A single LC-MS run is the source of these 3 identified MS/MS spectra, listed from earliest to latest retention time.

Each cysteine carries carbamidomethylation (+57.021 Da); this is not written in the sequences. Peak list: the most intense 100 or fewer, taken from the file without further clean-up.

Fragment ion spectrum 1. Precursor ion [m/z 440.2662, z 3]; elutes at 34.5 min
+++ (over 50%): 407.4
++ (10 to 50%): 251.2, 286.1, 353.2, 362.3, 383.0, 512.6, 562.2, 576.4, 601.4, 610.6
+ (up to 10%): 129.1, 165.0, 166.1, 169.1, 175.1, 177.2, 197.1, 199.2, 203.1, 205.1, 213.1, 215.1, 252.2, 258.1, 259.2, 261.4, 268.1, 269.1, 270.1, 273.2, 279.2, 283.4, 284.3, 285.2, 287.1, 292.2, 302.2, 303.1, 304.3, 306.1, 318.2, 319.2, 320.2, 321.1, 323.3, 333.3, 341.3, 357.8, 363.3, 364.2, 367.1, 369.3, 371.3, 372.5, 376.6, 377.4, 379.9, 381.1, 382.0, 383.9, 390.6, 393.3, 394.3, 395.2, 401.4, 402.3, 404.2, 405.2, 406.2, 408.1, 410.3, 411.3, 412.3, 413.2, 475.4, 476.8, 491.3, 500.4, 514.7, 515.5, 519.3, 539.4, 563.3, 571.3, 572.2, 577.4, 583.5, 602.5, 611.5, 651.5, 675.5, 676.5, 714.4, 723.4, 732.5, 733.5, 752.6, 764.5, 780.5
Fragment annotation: b2+ 197.1, y13+++ 407.4, y11++ 512.6, y12++ 562.2, y13-H2O++ 601.4, y13++ 610.6, b9+ 780.5
Candidate sequences: {"VPVATVAAAHAALK": "confident"}
Modified residues: none
Elemental formula: C60H103N17O16
Mass error: -0.1 ppm
Bond coverage: 4 of 13
Precursor neutral mass: 1317.777 Da
Stretches of unproven order: A4-A9, H10-K14

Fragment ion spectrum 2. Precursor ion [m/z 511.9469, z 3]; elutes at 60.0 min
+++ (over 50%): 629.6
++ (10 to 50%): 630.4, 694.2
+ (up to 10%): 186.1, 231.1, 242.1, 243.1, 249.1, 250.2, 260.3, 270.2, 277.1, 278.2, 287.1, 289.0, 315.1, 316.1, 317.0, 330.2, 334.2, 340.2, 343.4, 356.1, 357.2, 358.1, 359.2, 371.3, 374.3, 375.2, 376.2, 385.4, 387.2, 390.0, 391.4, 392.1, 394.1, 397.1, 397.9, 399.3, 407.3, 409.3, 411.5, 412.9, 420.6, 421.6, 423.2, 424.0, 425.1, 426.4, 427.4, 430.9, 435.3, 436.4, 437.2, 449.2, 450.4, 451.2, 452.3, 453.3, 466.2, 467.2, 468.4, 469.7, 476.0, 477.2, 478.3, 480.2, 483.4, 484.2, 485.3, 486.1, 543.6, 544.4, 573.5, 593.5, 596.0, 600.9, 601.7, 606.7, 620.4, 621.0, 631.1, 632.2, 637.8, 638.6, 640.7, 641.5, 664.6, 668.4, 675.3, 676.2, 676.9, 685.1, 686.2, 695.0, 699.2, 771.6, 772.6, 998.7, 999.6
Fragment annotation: y6+ or b13++ 629.6, y14++ or b14++ 694.2
Candidate sequences: {"M[+15.9949]GKLALSSTPAKGEK": "fairly confident"}
Modified residues: oxidation on M1
Elemental formula: C65H116N18O22S
Mass error: -2.8 ppm
Bond coverage: 0 of 14
Precursor neutral mass: 1532.819 Da
Stretches of unproven order: M1-K15

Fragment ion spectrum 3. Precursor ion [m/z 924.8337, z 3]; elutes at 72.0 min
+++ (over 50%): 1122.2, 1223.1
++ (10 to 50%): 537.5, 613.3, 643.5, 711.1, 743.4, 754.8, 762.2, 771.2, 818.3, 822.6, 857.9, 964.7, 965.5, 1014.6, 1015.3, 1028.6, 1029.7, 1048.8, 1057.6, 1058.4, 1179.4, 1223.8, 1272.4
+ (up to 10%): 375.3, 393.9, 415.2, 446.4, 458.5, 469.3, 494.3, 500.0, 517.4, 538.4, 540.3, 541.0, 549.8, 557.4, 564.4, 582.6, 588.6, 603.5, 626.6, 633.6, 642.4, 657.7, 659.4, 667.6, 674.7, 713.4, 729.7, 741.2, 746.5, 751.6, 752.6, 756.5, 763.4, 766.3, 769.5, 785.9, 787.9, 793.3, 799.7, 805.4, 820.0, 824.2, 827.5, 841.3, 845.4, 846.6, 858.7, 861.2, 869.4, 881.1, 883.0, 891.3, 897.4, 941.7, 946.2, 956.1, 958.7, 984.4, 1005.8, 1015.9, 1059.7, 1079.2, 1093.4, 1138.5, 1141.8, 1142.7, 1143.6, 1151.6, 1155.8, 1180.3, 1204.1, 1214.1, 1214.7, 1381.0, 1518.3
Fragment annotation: y5+ 537.5, y19+++ 643.5, b8+ 659.4, y7-H2O+ 743.4, b9+ 746.5, b10+ 845.4, y17++ 857.9, y19++ 964.7, y10+ 1028.6, y21-H2O++ 1048.8, y21++ 1057.6, b12+ 1059.7, y22++ 1093.4, y11+ 1141.8, y24++ 1179.4, y25++ 1223.1, y12-NH3+ 1223.8, y26++ 1272.4
Candidate sequences: {"ASAVSDGASVLTAVTTTVLPAVSHPPAPR": "fairly confident"}
Modified residues: none
Elemental formula: C121H202N34O40
Mass error: -0.9 ppm
Bond coverage: 11 of 28
Precursor neutral mass: 2771.479 Da
Stretches of unproven order: A1-A3, D6-G7, L11-T12, A13-V18, P20-H24, P25-R29

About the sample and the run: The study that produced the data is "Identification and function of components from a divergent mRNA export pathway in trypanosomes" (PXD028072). Sample origin: Trypanosoma cruzi Dm28c. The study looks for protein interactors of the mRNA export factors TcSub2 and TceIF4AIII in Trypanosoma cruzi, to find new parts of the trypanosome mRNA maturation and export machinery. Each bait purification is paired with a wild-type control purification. Affinity-purified proteins were run into 4–12% NuPAGE gel, silver-stained, excised and digested in-gel with trypsin; peptides were analysed by nano LC-MS/MS on C18 with an Orbitrap (data-dependent CID). Sample details: strain: Dm28c; treatment: pull-down bait TceIF4AIII. Peptides were generated by digestion with trypsin. Measurements were performed with LTQ Orbitrap XL ETD as the instrument. Fragment tolerance: 0.5 m/z.